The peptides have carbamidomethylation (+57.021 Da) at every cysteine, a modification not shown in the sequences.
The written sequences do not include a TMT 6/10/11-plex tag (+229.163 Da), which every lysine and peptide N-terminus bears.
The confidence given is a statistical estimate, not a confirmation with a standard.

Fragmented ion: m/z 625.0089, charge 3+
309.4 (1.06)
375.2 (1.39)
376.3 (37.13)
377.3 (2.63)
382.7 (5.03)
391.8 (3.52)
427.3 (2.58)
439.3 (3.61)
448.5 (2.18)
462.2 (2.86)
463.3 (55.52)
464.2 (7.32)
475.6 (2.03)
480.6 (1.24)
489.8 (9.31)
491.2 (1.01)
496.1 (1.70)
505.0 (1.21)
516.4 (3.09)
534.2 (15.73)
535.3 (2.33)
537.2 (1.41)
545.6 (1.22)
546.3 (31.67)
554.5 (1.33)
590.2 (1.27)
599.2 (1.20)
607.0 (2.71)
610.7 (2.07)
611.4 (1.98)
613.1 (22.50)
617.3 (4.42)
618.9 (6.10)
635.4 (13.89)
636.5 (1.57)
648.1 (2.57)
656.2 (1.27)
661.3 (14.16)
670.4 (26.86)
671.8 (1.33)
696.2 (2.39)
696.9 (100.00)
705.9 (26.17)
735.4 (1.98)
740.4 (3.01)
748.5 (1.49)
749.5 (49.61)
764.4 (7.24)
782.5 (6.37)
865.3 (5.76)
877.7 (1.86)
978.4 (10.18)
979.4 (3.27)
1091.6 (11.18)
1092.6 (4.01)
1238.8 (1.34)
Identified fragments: {"y1": 376.3, "y5^2+": 391.8, "y6-H2O^2+": 439.3, "y6^2+": 448.5, "y2": 463.3, "y2 13C": 464.2, "b7^2+": 489.8, "y3-H2O": 516.4, "y3": 534.2, "y3 13C": 535.3, "b8^2+": 546.3, "b9-H2O^2+": 610.7, "y4-H2O": 617.3, "y4": 635.4, "y4 13C": 636.5, "b10-H2O^2+": 661.3, "b10^2+": 670.4, "b11-H2O^2+": 696.9, "b11^2+": 705.9, "b12^2+": 749.5, "y5-H2O": 764.4, "y5": 782.5, "b6": 865.3, "b7": 978.4, "b7 13C": 979.4, "b8": 1091.6, "b8 13C": 1092.6}
Peptide: FNSDGDILFTASK (99%)
Mods: only the fixed ones; Molecular formula: C79[13C]8H135N17[15N]2O26; Monoisotopic mass: 1872.0035 Da; Share of listed intensity explained: 85%; Bond coverage: 7 of 12; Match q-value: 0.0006; From protein: Serine-threonine kinase receptor-associated protein (PAPYR_8523, A0ABQ8UG32); Protein positions: 40-52; Protein's organism: Paratrimastix pyriformis; Residues the ladder does not order: F1-D6

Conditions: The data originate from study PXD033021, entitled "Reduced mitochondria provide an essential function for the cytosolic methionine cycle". In terms of species, the sample is from Paratrimastix pyriformis. Experimental condition: material: cells; tmt channels: differential centrifugation subcellular fractions (LOPIT). The protease here was trypsin. Spectra from Orbitrap Fusion, fragmentation method CID. Low-resolution MS/MS; allow 0.5 m/z on fragment masses.